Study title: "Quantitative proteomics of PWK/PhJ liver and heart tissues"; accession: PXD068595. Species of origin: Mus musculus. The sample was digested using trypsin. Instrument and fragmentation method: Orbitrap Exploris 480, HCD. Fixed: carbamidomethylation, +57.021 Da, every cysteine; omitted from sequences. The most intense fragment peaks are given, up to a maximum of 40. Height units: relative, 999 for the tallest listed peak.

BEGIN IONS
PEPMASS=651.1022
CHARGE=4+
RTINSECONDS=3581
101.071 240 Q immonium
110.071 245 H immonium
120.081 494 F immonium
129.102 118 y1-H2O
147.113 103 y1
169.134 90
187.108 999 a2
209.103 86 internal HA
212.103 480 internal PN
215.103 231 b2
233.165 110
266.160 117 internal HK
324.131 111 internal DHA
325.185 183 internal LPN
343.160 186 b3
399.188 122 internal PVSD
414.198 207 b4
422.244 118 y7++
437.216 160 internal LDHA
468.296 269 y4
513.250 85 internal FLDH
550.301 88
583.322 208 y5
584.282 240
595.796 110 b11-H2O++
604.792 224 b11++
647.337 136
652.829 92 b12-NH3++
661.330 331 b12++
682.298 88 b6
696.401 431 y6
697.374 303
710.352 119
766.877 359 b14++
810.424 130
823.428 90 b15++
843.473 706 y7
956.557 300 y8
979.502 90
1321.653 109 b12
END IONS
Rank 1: DVQAMHKPVSDLPNLLFLDHALK - near certain, 99%
Modifications: none
Molecular formula: C118H189N31O33S
Calculated mass: 2600.3785 Da
Precursor mass error: +0.5 ppm
Intensity explained: 85%
Bonds covered: 13 of 22
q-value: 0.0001
Protein's organism: Mus musculus
Observed mass: 2600.380 Da
Residues the ladder does not order: D1-V2, M5-H6, K7-D11, P13-N14, H20-L22